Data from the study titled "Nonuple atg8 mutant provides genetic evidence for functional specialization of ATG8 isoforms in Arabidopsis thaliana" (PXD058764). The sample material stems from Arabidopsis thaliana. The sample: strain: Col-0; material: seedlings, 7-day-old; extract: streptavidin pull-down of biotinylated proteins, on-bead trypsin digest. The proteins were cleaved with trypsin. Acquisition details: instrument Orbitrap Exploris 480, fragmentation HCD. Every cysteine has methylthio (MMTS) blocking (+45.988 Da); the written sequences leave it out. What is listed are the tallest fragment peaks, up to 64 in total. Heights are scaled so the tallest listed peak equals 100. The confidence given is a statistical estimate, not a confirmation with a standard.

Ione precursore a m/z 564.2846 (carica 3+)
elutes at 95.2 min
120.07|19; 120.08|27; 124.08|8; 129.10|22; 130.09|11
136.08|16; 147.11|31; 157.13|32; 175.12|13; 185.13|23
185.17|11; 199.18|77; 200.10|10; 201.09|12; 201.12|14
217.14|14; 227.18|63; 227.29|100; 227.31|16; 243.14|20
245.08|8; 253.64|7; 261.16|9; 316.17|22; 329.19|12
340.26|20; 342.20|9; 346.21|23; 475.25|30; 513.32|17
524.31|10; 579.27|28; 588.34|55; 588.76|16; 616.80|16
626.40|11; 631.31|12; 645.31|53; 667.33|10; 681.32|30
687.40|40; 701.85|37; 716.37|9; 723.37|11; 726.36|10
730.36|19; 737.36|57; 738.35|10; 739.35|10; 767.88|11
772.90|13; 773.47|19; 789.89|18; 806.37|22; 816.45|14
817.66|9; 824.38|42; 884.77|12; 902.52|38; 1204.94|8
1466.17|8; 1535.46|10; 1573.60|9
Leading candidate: LAMLMDEAEVLEAQK
Match probability: 99%
Also possible: none
Mass error: +0.1 ppm | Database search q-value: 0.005 | Neutral mass: 1689.832 Da | Order taken from the database: L1-A2, L4-A8, A13-Q14
Identified fragments: 147.11 y1; 346.21 y3; 475.25 y4; 588.34 y5; 687.40 y6; 816.45 y7; 185.13 b2; 316.17 b3; 129.10 y1-18; 130.09 y1-17; 157.13 a2; 342.20 int EVL